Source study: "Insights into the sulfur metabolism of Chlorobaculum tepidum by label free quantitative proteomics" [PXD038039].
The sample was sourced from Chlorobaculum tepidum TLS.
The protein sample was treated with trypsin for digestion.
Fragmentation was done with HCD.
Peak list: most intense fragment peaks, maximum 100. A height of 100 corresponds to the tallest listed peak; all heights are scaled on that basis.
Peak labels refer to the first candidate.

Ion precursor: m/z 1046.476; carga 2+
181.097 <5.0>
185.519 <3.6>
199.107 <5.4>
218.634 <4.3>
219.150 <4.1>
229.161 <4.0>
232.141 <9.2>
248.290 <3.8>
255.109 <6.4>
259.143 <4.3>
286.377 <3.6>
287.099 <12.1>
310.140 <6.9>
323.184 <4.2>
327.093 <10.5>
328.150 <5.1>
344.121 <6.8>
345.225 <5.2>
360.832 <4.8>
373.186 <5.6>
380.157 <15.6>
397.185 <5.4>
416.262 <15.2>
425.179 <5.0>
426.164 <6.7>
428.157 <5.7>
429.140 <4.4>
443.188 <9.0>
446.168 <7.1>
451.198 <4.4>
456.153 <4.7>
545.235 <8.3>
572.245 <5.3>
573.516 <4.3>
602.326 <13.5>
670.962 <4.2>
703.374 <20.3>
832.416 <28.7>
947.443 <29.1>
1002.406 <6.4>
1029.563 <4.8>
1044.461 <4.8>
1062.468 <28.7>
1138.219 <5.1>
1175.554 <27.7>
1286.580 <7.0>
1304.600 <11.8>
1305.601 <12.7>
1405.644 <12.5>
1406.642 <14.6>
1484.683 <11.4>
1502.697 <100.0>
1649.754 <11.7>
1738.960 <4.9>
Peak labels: 232.141: y2, 345.225: y3, 416.262: y4, 602.326: y6, 703.374: y7, 832.416: y8, 947.443: y9, 1062.468: y10, 1175.554: y11, 1304.600: y12, 1405.644: y13, 1502.697: y14, 1649.754: y15, 443.188: b5, 1044.461: y10-H2O, 1286.580: y12-H2O, 1484.683: y14-H2O, 425.179: b5-H2O, 426.164: b5-NH3, 572.245: b6-H2O, 181.097: internal-PT-H2O, 199.107: internal-PT, 287.099: internal-NGD, 310.140: internal-PTE-H2O, 328.150: internal-PTE, 344.121: internal-GNGD, 1305.601: y12 isotope, 1406.642: y13 isotope
What it could be:
* VGNGDFPTELDDETGEALGR: firm, 99%
Modified residues: none; Matched intensity: 75%; From protein: Adenylosuccinate synthetase (purA, Q8KAK6); Location: 284-303; Observed mass: 2090.937 Da